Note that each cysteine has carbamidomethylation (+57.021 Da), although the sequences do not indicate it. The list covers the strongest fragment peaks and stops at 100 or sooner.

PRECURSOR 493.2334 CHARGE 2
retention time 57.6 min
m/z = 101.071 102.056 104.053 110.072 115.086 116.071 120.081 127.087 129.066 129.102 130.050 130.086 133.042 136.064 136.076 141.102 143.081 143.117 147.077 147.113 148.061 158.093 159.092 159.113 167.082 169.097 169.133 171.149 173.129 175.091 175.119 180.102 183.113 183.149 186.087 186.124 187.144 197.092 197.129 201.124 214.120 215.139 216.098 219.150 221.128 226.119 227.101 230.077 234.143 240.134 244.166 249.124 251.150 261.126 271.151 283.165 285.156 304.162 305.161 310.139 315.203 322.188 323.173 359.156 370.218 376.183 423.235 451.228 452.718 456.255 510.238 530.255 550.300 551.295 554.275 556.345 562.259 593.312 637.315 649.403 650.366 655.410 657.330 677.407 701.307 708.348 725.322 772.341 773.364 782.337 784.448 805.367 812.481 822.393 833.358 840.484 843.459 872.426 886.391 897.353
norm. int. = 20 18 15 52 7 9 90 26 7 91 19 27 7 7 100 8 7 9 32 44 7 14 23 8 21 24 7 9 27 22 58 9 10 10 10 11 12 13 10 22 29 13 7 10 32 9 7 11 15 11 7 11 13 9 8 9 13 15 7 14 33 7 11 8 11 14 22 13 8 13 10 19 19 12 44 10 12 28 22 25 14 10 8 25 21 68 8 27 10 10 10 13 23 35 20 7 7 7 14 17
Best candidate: VNAM[+15.9949]MTFR (prob. 98%)
Precursor error: +0.1 ppm
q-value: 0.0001
Measured neutral mass: 984.452 Da
Order not fixed by the main ion series: none
Peaks accounted for: 104.053 (imm M); 120.081 (imm F); 158.093 (y1-17); 175.119 (y1); 186.124 (a2); 197.092 (b2-17); 214.120 (b2); 285.156 (b3); 305.161 (y2-17); 322.188 (y2); 423.235 (y3); 554.275 (y4); 637.315 (y5-64); 701.307 (y5); 708.348 (y6-64); 772.341 (y6); 822.393 (y7-64); 886.391 (y7)

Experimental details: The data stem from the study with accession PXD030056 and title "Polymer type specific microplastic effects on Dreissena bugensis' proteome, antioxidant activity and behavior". organism=Dreissena rostriformis bugensis. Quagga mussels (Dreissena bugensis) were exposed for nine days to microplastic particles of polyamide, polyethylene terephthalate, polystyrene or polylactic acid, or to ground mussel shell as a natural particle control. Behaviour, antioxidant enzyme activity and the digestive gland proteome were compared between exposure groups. Experimental condition: material: digestive gland. Digested with trypsin. Analysis was carried out on Q Exactive HF-X.